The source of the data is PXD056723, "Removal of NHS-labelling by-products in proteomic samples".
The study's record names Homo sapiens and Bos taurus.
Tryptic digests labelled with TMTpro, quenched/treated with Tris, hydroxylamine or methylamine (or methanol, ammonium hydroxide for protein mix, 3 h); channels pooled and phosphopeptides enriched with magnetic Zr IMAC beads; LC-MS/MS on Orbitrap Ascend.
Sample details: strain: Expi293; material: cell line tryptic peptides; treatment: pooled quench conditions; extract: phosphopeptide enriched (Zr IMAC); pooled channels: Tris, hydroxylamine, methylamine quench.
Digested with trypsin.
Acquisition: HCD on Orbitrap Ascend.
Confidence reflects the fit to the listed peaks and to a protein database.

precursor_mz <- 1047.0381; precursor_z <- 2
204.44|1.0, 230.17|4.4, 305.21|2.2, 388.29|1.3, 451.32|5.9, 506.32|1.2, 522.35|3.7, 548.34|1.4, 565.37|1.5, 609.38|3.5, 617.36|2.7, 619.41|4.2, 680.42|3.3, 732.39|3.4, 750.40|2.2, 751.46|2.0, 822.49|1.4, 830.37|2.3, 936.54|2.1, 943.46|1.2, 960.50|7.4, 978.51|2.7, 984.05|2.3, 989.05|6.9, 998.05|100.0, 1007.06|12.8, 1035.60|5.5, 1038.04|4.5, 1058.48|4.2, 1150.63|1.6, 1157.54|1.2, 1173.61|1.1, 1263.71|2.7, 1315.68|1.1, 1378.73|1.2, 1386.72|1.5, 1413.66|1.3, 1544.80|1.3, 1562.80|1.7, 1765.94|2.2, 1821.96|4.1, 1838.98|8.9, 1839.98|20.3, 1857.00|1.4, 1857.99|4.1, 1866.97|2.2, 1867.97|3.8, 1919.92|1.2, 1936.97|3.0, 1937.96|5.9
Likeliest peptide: [+304.2071]-SRS[+79.9663]DIDVNAAASAK[+304.2071], probability 0.90; [+304.2071]-S[+79.9663]RSDIDVNAAASAK[+304.2071], probability 0.05
Modifications: a TMTpro tag on the N-terminus, phosphorylation on S3 and a TMTpro tag on K14
Elemental formula: C72[13C]14H148N21[15N]4O32P
Share of listed intensity explained: 63%
Bond coverage: 12 of 13
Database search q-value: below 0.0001
Precursor neutral mass: 2092.062 Da
Residues the ladder does not order: S1-R2
Peak identities (best match): 451.32 y1, 522.35 y2, 609.38 y3, 680.42 y4, 751.46 y5, 822.49 y6, 936.54 y7, 1035.60 y8, 1150.63 y9, 1263.71 y10, 1378.73 y11, 548.34 b2, 830.37 b4, 1058.48 b6, 1157.54 b7, 1413.66 b10, 617.36 b3-H3PO4, 732.39 b4-H3PO4, 960.50 b6-H3PO4, 1173.61 b8-H3PO4, 1315.68 b10-H3PO4, 1386.72 b11-H3PO4, 1544.80 b13-H3PO4, 998.05 parent-H3PO4²⁺, 1038.04 parent-H2O²⁺, 305.21 cleaved tag